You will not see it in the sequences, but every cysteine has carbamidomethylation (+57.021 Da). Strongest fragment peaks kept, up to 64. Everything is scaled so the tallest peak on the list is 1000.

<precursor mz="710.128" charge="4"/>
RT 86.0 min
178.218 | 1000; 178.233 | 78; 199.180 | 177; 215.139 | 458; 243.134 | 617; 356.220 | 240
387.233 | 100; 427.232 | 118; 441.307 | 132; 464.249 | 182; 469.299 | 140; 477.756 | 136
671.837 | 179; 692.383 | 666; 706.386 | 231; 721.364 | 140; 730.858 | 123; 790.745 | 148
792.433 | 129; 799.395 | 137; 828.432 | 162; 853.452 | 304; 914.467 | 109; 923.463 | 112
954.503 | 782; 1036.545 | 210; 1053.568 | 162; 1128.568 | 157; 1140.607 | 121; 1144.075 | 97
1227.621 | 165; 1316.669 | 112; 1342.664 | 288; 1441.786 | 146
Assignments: y4 464.249; y5 706.386; y6 853.452; y6^2 427.232; y7 954.503; y7^2 477.756; y8 1053.568; y9 1140.607; y10 1227.621; y11 1342.664; y11^2 671.837; y12^2 721.364; y18^2 1128.568; b2 243.134; b3 356.220; b4 469.299; y8-NH3 1036.545; a2 215.139; a4 441.307
Shortlist:
1. LELLIDK[GG]TENLVDSSVTFK[GG]TTSR | 0.80
2. other | 0.20
Observed mass: 2836.483 Da

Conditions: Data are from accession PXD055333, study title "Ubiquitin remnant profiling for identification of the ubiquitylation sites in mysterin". The sample was obtained from Homo sapiens. Digested with trypsin. Fragmentation: HCD; instrument: Orbitrap Fusion Lumos.